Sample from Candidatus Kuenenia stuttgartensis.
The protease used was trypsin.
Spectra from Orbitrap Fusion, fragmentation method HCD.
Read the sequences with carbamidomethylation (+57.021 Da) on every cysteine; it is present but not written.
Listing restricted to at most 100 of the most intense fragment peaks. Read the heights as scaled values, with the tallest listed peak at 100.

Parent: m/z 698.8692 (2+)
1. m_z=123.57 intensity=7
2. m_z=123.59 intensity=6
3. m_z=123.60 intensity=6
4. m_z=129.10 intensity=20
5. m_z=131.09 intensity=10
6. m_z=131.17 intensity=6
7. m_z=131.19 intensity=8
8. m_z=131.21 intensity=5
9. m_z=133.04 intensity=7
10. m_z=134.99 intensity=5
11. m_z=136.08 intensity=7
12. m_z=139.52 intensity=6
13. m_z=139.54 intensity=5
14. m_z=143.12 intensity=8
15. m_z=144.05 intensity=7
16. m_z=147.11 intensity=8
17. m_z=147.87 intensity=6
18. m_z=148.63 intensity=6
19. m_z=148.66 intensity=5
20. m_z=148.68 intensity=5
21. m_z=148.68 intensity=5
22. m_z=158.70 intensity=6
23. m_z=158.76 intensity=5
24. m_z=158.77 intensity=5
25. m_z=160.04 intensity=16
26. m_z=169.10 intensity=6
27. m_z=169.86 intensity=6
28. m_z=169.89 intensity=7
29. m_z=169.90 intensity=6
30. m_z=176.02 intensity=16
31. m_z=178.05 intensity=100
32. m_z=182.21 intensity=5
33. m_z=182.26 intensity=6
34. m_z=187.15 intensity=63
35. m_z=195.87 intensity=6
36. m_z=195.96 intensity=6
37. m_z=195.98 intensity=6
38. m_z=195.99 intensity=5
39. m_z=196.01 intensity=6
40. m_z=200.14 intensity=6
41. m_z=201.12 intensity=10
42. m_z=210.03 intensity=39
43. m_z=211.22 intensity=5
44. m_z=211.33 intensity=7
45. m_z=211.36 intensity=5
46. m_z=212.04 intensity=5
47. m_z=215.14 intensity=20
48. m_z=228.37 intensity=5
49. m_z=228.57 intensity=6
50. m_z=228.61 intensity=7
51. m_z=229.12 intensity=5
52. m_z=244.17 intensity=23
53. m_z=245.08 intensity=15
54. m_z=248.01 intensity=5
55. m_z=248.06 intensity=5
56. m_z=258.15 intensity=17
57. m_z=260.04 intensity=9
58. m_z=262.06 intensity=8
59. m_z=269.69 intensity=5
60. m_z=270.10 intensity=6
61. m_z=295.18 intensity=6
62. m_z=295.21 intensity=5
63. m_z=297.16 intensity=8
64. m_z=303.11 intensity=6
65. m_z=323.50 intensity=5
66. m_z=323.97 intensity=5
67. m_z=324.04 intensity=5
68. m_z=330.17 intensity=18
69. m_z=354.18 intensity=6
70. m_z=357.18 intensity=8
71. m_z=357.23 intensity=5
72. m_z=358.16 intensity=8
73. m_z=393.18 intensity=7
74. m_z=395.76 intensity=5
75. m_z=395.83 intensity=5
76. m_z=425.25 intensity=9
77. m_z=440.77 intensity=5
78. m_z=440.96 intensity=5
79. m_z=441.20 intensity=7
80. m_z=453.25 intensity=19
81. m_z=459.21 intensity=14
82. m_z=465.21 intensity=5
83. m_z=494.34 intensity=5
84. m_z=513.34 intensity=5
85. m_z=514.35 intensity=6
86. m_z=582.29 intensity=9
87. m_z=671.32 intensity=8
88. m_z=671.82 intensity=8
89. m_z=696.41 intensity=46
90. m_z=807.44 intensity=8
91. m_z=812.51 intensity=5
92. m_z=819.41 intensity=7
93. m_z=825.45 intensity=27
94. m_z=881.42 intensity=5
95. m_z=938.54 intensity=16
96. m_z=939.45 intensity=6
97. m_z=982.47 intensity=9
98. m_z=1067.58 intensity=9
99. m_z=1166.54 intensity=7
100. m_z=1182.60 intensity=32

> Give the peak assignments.
147.11 y1
244.17 y2
696.41 y7
825.45 y8
938.54 y9
1067.58 y10
1182.60 y11
215.14 b2
330.17 b3
459.21 b4
129.10 y1-H2O
807.44 y8-H2O
441.20 b4-H2O
187.15 a2
297.16 PAQ internal
354.18 PAQG internal
358.16 LDE internal
453.25 PAQGV internal

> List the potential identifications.
* TLDEIEPAQGVPK (secure)

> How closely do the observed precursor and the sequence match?
A theoretical m/z of 698.8696 puts the error at -0.5 ppm.

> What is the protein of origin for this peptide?
Uncharacterized protein (KsCSTR_28310, A0A2C9CJP8, Kuenenia stuttgartiensis), residues 147 to 159.